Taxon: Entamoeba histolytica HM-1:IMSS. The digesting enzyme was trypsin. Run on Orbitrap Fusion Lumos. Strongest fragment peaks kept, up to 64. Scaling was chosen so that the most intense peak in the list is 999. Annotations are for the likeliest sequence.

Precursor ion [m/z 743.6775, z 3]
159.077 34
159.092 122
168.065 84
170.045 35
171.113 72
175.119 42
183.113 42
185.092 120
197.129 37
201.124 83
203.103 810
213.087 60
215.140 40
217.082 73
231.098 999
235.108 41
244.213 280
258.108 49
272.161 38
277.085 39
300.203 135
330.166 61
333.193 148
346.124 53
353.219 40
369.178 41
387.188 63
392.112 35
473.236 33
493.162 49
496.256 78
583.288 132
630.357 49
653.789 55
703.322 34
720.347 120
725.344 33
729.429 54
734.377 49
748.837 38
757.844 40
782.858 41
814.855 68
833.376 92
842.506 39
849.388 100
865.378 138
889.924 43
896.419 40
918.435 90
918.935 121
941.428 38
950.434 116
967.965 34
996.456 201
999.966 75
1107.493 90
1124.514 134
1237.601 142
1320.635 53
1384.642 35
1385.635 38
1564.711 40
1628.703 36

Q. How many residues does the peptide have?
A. The peptide is 18 residues long.

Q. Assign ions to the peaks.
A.
y2+ 333.19
y3+ 496.26
y4+ 583.29
y5+ 720.35
y6+ 849.39
y7+ 996.46
y8+ 1124.51
y9+ 1237.60
y10+ 1384.64
y12+ 1628.70
y12++ 814.86
y13++ 865.38
y15++ 950.43
y16++ 999.97
b2+ 231.10
b3+ 330.17
b4+ 387.19
y5-NH3+ 703.32
y8-NH3+ 1107.49
y10-CH4SO+ 1320.64
y11-NH3++ 748.84
y12-CH4SO+ 1564.71
y12-CH4SO++ 782.86
y13-CH4SO++ 833.38
y15-CH4SO++ 918.44
y15-H2O++ 941.43
y16-CH4SO++ 967.97
b2-H2O+ 213.09
b4-H2O+ 369.18
a2+ 203.10
int. GL 171.11
int. LT-H2O 197.13
int. LT 215.14
int. TD 217.08
int. GLT 272.16
int. EM(ox) 277.09
int. TDE 346.12
int. DEM(ox) 392.11
int. TDEM(ox) 493.16
imm. W 159.09
y15-CH4SO++ M+1 918.94
y10+ M+1 1385.64

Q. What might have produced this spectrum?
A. TEVGLTDEM(ox)LQFEHSYWK (confidence 0.99)

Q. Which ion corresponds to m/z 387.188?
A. The signal at m/z 387.188 is annotated b4+: the first 4 residues (TEVG), charge 1+.

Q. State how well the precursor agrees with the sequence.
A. The theoretical m/z is 743.6771, which gives an error of +0.5 ppm.

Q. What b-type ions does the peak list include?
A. b2, b3 and b4.